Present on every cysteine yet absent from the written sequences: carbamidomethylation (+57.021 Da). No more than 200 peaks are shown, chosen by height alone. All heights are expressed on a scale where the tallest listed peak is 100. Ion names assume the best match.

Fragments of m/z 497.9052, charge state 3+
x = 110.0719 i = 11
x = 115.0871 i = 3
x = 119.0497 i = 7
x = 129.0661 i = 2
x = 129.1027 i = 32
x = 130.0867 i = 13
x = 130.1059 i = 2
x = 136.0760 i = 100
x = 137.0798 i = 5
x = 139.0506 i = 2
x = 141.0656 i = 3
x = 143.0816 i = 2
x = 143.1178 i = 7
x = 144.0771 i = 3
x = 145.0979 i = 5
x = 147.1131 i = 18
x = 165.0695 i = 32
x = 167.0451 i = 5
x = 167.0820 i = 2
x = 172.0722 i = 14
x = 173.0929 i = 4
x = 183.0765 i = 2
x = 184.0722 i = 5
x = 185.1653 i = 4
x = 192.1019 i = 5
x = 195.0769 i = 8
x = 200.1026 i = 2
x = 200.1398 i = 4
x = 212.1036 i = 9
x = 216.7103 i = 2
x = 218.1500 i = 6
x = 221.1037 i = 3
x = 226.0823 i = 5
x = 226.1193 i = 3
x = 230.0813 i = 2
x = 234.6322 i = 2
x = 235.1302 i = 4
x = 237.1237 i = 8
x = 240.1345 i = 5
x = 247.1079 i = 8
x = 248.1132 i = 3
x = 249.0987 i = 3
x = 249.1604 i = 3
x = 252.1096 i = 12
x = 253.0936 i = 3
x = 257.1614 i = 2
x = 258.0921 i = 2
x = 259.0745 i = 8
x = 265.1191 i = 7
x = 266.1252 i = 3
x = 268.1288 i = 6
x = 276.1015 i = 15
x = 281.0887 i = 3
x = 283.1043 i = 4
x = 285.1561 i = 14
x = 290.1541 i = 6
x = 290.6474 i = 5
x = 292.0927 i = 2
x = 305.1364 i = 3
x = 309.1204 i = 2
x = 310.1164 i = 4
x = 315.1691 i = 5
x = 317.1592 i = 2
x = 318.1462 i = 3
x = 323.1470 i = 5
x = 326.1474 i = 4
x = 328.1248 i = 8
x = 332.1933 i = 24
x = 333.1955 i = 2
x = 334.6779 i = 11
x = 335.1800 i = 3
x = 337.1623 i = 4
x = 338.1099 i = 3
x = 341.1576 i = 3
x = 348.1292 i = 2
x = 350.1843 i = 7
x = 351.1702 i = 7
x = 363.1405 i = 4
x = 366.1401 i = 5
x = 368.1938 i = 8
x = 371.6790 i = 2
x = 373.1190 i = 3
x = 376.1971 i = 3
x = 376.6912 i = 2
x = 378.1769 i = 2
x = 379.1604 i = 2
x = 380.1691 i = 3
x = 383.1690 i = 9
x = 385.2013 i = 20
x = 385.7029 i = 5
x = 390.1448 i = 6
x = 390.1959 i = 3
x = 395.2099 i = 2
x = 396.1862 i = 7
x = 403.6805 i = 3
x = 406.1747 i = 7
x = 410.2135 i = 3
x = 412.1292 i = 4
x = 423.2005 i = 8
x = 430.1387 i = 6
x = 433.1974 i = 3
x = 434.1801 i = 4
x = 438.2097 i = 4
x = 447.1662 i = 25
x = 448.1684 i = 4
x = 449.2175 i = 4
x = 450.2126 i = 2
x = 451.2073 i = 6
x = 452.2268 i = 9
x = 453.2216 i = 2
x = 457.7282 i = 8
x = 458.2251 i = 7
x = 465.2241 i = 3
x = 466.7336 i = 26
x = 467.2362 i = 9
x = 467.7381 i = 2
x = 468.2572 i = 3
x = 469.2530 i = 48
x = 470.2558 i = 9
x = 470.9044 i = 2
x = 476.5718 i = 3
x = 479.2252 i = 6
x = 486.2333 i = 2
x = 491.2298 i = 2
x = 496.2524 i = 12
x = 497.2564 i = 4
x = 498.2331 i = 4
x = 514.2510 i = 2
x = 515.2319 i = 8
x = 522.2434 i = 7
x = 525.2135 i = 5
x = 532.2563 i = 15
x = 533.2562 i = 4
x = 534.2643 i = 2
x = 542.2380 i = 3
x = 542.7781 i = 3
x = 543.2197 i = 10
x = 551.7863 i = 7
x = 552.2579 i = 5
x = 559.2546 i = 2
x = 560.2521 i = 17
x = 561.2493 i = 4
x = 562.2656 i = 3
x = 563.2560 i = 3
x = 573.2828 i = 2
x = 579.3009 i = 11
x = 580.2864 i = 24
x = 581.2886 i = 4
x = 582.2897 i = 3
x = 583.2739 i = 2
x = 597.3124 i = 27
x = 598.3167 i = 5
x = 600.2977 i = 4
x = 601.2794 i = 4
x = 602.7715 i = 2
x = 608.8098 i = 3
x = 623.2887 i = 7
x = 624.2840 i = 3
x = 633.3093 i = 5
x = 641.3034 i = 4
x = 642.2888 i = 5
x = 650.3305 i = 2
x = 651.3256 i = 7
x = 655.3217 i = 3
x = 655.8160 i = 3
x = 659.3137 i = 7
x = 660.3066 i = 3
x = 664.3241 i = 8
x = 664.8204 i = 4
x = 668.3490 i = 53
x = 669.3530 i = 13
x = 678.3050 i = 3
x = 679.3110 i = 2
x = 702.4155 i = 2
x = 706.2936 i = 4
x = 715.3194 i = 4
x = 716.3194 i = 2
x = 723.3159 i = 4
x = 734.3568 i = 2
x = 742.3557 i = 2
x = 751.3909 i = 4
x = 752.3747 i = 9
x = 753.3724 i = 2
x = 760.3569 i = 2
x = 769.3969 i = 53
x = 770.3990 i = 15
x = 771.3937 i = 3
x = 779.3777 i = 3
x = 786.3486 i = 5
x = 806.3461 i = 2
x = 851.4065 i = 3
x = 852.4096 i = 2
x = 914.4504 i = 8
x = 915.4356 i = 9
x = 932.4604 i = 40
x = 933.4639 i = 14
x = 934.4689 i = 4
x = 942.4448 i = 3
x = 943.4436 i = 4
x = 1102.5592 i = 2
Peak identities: 147.1131 = y1 | 218.1500 = y2 | 332.1933 = y3 | 469.2530 = y4 | 235.1302 = y4^2+ | 597.3124 = y5 | 668.3490 = y6 | 334.6779 = y6^2+ | 769.3969 = y7 | 385.2013 = y7^2+ | 932.4604 = y8 | 466.7336 = y8^2+ | 1102.5592 = y10 | 551.7863 = y10^2+ | 368.1938 = y10^3+ | 608.8098 = y11^2+ | 276.1015 = b2 | 390.1448 = b3 | 447.1662 = b4 | 560.2521 = b5 | 723.3159 = b6 | 129.1027 = y1-H2O | 130.0867 = y1-NH3 | 200.1398 = y2-H2O | 315.1691 = y3-NH3 | 452.2268 = y4-NH3 | 580.2864 = y5-NH3 | 290.6474 = y5-NH3^2+ | 651.3256 = y6-NH3 | 751.3909 = y7-H2O | 752.3747 = y7-NH3 | 376.1971 = y7-H2O^2+ | 376.6912 = y7-NH3^2+ | 914.4504 = y8-H2O | 915.4356 = y8-NH3 | 457.7282 = y8-H2O^2+ | 542.7781 = y10-H2O^2+ | 600.2977 = y11-NH3^2+ | 664.3241 = y12-NH3^2+ | 212.1036 = b2-CH4SO | 258.0921 = b2-H2O | 259.0745 = b2-NH3 | 326.1474 = b3-CH4SO | 373.1190 = b3-NH3 | 383.1690 = b4-CH4SO | 430.1387 = b4-NH3 | 496.2524 = b5-CH4SO | 542.2380 = b5-H2O | 543.2197 = b5-NH3 | 659.3137 = b6-CH4SO | 706.2936 = b6-NH3 | 806.3461 = b7-H2O | 532.2563 = a5 | 476.5718 = prec-CH4SO^3+ | 144.0771 = internal NG-CO | 145.0979 = internal TA-CO | 172.0722 = internal NG | 173.0929 = internal TA | 200.1026 = internal AQ | 237.1237 = internal YT-CO | 247.1079 = internal YT-H2O | 252.1096 = internal HN | 265.1191 = internal YT | 266.1252 = internal QH | 285.1561 = internal NGI | 323.1470 = internal HNA | 337.1623 = internal AQH | 380.1691 = internal QHN | 438.2097 = internal TAQH | 451.2073 = internal AQHN | 110.0719 = imm. H | 136.0760 = imm. Y | 130.1059 = y1-H2O isotope | 137.0798 = imm. Y isotope | 333.1955 = y3 isotope | 335.1800 = y6^2+ isotope | 385.7029 = y7^2+ isotope | 448.1684 = b4 isotope | 467.2362 = y8^2+ isotope | 467.7381 = y8^2+ 2nd isotope | 470.2558 = y4 isotope | 497.2564 = b5-CH4SO isotope | 533.2562 = a5 isotope | 534.2643 = a5 2nd isotope | 581.2886 = y5-NH3 isotope | 598.3167 = y5 isotope | 664.8204 = y12-NH3^2+ isotope | 669.3530 = y6 isotope | 753.3724 = y7-NH3 isotope | 770.3990 = y7 isotope | 933.4639 = y8 isotope | 934.4689 = y8 2nd isotope
Ranking:
1. M[Oxidation]QNGIYTAQHNAK, very high, 99%
PTMs: oxidation on M1 | Chemical formula: C62H98N20O21S | Calculated mass: 1490.6936 Da | Error: +0.1 ppm | Share of listed intensity explained: 70% | Backbone bonds with an ion: 11 of 12 | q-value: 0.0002 | From protein: YhcH/YjgK/YiaL family protein (PBR_1061, D8DSU2) | Position in protein: 19-31 | Taxon: Segatella baroniae | Order taken from the database: M1-Q2

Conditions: Sample species: Segatella baroniae B14. The sample: strain: B14; material: cells; medium: M2-B. The protein sample was treated with trypsin for digestion. Instrument: Q Exactive HF; fragmentation: HCD.